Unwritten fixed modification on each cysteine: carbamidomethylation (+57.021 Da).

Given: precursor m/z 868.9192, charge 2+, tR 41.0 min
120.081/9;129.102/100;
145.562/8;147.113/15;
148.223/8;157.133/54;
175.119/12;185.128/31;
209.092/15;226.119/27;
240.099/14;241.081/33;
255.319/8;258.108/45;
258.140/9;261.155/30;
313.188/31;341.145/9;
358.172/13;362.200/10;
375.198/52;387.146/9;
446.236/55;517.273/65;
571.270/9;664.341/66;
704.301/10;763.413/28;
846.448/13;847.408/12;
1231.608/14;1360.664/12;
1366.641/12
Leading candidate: ALQEEQQM[+15.9949]VFAANNK
Match confidence: 99%
Chemical formula: C73H117N21O26S | Calculated mass: 1735.8199 Da | Precursor error: +2.3 ppm | Intensity explained: 77% | Bond coverage: 10 of 14 | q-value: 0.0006 | Precursor neutral mass: 1735.824 Da | Order not fixed by the main ion series: A1-L2, Q6-M8
Ions assigned: y(1) = 147.113; y(2) = 261.155; y(3) = 375.198; y(4) = 446.236; y(5) = 517.273; y(6) = 664.341; y(7) = 763.413; b(2) = 185.128; b(3) = 313.188; b(5) = 571.270; y(1)-H2O = 129.102; y(3)-NH3 = 358.172; y(8)-CH4SO = 846.448; y(11)-CH4SO = 1231.608; a(2) = 157.133; internal QE-H2O = 240.099; internal QE = 258.108; immonium F = 120.081

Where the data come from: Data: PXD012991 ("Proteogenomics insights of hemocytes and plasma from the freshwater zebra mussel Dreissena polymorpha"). In terms of species, the sample is from Dreissena polymorpha. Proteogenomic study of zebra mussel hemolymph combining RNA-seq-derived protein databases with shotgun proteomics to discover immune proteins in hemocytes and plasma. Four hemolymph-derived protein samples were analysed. The proteins had been digested by trypsin. Spectra were acquired on Q Exactive.